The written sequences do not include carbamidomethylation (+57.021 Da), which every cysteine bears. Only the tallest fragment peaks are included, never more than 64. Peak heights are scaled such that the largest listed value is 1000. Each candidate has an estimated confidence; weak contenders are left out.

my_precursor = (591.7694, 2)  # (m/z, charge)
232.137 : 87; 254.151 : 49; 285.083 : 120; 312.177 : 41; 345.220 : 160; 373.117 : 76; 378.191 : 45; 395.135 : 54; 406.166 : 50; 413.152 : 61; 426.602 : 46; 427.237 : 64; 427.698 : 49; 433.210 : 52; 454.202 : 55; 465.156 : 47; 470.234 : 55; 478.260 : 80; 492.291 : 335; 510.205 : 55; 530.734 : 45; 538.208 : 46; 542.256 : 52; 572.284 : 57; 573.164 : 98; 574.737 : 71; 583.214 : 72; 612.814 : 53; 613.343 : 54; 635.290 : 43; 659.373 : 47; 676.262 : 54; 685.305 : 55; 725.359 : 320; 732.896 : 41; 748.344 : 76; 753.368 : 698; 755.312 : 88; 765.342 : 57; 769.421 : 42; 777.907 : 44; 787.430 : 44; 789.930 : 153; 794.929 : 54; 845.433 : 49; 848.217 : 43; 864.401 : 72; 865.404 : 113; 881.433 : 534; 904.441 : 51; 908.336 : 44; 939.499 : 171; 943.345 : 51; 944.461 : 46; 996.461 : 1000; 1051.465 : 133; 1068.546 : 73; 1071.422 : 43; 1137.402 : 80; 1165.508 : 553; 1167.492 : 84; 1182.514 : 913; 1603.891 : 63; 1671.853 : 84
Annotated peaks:
y2+: 232.137
y3+: 345.220
y4+: 492.291
y6+: 753.368
y7+: 881.433
y8+: 996.461
y7-NH3+: 864.401
b3-NH3+: 413.152
Best candidate: WDQCTFLGR
Estimated confidence: 99%
Other contenders: none in contention
Mods: only the fixed ones; Share of listed intensity explained: 36%; Cleavages seen: 6 of 8; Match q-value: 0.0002; Taxon: Mus musculus

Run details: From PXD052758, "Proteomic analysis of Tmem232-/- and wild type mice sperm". The sample derives from Mus musculus. Conditions of this sample: material: sperm from caudal epididymis; time: 8 weeks old; multiplexed genotypes: Tmem232 knockout and wild type. Proteins were subjected to digestion with trypsin. Mass spectrometer: timsTOF Pro. These are deconvoluted peaks, so an ion of higher charge, the precursor included, can appear at its 1+ m/z.